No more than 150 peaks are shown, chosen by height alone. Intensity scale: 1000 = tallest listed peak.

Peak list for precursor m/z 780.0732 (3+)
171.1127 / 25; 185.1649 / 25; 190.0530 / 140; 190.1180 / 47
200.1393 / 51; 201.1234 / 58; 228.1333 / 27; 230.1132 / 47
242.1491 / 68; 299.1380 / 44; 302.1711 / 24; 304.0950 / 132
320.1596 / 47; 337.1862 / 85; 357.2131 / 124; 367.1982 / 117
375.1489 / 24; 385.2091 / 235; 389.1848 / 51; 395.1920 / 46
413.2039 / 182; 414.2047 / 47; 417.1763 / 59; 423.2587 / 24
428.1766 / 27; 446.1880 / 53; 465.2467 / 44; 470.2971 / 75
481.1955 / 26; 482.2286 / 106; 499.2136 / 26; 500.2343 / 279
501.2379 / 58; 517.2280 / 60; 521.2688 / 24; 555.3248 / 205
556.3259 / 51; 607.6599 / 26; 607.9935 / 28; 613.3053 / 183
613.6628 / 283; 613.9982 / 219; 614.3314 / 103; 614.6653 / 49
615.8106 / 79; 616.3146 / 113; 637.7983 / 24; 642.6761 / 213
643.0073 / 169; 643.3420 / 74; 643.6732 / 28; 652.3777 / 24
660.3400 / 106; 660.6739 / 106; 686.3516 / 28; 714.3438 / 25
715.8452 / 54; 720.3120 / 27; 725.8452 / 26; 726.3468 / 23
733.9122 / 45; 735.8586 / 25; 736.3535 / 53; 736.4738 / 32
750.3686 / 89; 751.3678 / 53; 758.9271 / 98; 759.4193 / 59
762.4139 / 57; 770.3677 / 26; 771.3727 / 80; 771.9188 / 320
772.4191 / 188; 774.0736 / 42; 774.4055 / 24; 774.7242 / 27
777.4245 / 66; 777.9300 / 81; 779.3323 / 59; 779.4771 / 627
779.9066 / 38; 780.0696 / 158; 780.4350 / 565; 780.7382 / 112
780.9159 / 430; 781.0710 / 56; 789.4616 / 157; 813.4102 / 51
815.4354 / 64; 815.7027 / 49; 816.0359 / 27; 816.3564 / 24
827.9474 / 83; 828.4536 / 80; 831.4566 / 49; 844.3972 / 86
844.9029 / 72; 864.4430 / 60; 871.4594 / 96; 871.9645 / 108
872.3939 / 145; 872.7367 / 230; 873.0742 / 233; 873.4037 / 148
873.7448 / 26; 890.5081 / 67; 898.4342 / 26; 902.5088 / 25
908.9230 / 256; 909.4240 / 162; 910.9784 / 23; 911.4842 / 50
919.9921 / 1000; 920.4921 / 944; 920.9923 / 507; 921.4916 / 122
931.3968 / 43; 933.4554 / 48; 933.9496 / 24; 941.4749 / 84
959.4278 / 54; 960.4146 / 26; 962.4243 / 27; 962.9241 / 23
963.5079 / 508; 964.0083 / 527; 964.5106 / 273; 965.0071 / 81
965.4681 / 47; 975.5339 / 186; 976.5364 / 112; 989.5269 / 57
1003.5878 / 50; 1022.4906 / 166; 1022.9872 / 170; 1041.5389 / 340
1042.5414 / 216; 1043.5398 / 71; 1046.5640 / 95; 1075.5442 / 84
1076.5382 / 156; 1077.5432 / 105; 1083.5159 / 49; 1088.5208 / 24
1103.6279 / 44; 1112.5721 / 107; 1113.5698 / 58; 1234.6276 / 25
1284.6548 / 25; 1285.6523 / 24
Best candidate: (-17.03)-QSTISPSTSYSLKPHSVPPVSR
Reliability: 90%
Mods: cyclisation to pyroglutamate on the N-terminus
Theoretical neutral mass: 2337.1965 Da
Error: +0.6 ppm
Cleavages seen: 10 of 21
Observed mass: 2337.198 Da
Residues the ladder does not order: Q1-I4, S11-L12, P14-V17, P18-R22
Fragment matches: 555.32 is y5+, 975.53 is y9+, 1103.63 is y10+, 652.38 is y12++, 733.91 is y13++, 777.42 is y14++, 827.95 is y15++, 871.46 is y16++, 919.99 is y17++, 963.51 is y18++, 413.20 is b4+, 500.23 is b5+, 872.39 is b9+, 910.98 is y17-H2O++, 911.48 is y17-NH3++, 395.19 is b4-H2O+, 482.23 is b5-H2O+, 385.21 is a4+, 774.07 is p-H2O+++, 780.07 is p+++, 302.17 is int. STI, 414.20 is b4+ isotope, 501.24 is b5+ isotope, 556.33 is y5+ isotope, 774.41 is p-H2O+++ isotope, 777.93 is y14++ isotope, 828.45 is y15++ isotope, 871.96 is y16++ isotope, 873.40 is b9+ isotope, 920.49 is y17++ isotope, 920.99 is y17++ 2nd isotope, 921.49 is y17++ 3rd isotope, 964.01 is y18++ isotope, 964.51 is y18++ 2nd isotope, 965.01 is y18++ 3rd isotope, 976.54 is y9+ isotope
Looks chimeric with: AASSEAPEPLSWGAGK [z=2] - 230.11 is b3+, 446.19 is b5+, 517.23 is b6+, 815.44 is y8+, 1041.54 is y10+, 1112.57 is y11+

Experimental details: Biological source: Homo sapiens. Sample details: strain: U2OS; treatment: hydroxyurea; time: 2 h; extract: His10-SUMO-2 conjugate purification (denaturing). Protein cleavage by trypsin. Which fragmentation method? HCD.